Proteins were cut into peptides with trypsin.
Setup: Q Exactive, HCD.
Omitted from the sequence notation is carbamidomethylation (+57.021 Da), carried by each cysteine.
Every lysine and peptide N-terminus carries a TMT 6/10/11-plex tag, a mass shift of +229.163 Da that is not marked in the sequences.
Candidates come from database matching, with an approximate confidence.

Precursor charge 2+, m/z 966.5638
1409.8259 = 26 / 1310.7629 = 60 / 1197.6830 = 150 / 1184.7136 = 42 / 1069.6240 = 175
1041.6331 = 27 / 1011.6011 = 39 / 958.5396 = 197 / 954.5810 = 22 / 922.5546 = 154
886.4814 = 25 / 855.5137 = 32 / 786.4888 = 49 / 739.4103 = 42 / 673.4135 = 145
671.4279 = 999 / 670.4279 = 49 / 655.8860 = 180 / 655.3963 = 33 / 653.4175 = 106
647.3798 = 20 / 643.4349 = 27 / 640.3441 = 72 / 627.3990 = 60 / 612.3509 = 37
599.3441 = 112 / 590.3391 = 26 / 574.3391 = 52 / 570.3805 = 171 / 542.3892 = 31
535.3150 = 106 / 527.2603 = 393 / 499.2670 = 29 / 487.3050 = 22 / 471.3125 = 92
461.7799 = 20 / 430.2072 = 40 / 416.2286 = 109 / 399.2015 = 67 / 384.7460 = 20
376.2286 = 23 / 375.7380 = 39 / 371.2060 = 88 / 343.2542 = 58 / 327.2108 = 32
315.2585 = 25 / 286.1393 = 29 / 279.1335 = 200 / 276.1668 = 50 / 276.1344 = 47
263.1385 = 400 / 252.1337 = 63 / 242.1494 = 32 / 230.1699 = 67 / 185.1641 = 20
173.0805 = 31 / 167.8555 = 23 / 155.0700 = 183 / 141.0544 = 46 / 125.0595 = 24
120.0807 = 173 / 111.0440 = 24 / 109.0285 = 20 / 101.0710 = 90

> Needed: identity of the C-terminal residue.
F, that is, phenylalanine.

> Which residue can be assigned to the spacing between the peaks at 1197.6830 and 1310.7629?
Difference 113.0799, in line with leucine or isoleucine (L/I) (residue mass 113.0841).

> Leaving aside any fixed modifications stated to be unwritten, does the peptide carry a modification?
No reportable modification.

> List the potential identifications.
1) IQVTPPGFQLVFLPF (prob. 99%)

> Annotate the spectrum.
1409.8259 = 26 [b11] / 1310.7629 = 60 [b10] / 1197.6830 = 150 [b9] / 1184.7136 = 42 [n/a] / 1069.6240 = 175 [b8]
1041.6331 = 27 [a8] / 1011.6011 = 39 [n/a] / 958.5396 = 197 [n/a] / 954.5810 = 22 [n/a] / 922.5546 = 154 [b7]
886.4814 = 25 [n/a] / 855.5137 = 32 [n/a] / 786.4888 = 49 [n/a] / 739.4103 = 42 [n/a] / 673.4135 = 145 [n/a]
671.4279 = 999 [b4] / 670.4279 = 49 [n/a] / 655.8860 = 180 [n/a] / 655.3963 = 33 [n/a] / 653.4175 = 106 [b4-H2O]
647.3798 = 20 [n/a] / 643.4349 = 27 [a4] / 640.3441 = 72 [int. PPGFQL] / 627.3990 = 60 [n/a] / 612.3509 = 37 [n/a]
599.3441 = 112 [n/a] / 590.3391 = 26 [n/a] / 574.3391 = 52 [n/a] / 570.3805 = 171 [b3] / 542.3892 = 31 [a3]
535.3150 = 106 [n/a] / 527.2603 = 393 [int. PPGFQ] / 499.2670 = 29 [n/a] / 487.3050 = 22 [n/a] / 471.3125 = 92 [b2]
461.7799 = 20 [n/a] / 430.2072 = 40 [int. PGFQ] / 416.2286 = 109 [n/a] / 399.2015 = 67 [int. PPGF] / 384.7460 = 20 [n/a]
376.2286 = 23 [n/a] / 375.7380 = 39 [n/a] / 371.2060 = 88 [n/a] / 343.2542 = 58 [b1] / 327.2108 = 32 [n/a]
315.2585 = 25 [a1] / 286.1393 = 29 [n/a] / 279.1335 = 200 [n/a] / 276.1668 = 50 [n/a] / 276.1344 = 47 [int. FQ]
263.1385 = 400 [y2] / 252.1337 = 63 [int. PPG] / 242.1494 = 32 [int. QL] / 230.1699 = 67 [tag ion] / 185.1641 = 20 [n/a]
173.0805 = 31 [n/a] / 167.8555 = 23 [n/a] / 155.0700 = 183 [n/a] / 141.0544 = 46 [n/a] / 125.0595 = 24 [n/a]
120.0807 = 173 [imm(F)] / 111.0440 = 24 [n/a] / 109.0285 = 20 [n/a] / 101.0710 = 90 [imm(Q)]

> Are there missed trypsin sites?
Zero.